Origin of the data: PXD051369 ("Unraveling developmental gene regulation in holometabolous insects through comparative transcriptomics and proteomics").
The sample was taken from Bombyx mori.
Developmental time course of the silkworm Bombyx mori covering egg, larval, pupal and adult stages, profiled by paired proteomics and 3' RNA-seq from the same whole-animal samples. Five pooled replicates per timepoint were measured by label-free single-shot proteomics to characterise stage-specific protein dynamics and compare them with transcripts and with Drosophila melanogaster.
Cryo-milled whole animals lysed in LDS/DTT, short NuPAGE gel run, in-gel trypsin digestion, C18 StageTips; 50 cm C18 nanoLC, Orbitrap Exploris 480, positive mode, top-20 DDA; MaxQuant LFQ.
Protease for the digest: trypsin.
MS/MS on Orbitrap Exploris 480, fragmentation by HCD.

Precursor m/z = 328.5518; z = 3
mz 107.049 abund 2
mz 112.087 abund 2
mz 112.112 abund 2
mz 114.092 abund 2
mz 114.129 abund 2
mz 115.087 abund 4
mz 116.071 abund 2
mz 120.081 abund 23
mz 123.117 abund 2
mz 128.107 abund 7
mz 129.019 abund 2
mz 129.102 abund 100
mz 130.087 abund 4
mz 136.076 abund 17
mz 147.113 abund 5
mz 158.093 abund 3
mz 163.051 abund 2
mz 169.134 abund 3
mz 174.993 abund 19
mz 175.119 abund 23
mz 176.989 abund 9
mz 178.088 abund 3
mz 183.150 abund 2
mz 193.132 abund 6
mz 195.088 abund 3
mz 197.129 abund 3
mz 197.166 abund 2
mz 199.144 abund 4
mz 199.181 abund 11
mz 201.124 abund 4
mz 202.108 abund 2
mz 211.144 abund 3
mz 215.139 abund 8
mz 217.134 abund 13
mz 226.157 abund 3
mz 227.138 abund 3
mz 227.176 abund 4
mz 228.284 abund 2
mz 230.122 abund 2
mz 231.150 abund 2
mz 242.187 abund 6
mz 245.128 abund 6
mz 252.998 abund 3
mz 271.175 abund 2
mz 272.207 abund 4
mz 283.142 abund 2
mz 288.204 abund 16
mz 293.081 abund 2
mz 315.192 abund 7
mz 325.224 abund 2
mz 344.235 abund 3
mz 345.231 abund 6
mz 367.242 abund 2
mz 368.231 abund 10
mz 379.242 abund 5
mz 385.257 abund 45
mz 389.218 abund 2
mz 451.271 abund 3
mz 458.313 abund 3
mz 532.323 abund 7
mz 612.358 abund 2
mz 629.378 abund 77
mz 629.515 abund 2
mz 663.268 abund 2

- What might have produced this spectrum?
  LLKPFPLR [very high]

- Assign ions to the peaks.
  175.119 (y1) | 288.204 (y2) | 385.257 (y3) | 193.132 (y3++) | 532.323 (y4) | 629.378 (y5) | 315.192 (y5++) | 379.242 (y6++) | 227.176 (b2) | 158.093 (y1-NH3) | 271.175 (y2-NH3) | 368.231 (y3-NH3) | 612.358 (y5-NH3) | 169.134 (b3-H2O++) | 199.181 (a2) | 183.150 (int PL-CO) | 211.144 (int PL) | 217.134 (int PF-CO) | 226.157 (int KP) | 242.187 (int LK) | 245.128 (int PF) | 112.087 (R-NH3 immonium) | 120.081 (F immonium)

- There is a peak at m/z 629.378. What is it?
  m/z 629.378: y5, the last 5 residues (PFPLR), charge 1+.

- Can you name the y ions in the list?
  y1, y2, y3, y4, y5 and y6.

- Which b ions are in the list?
  b2.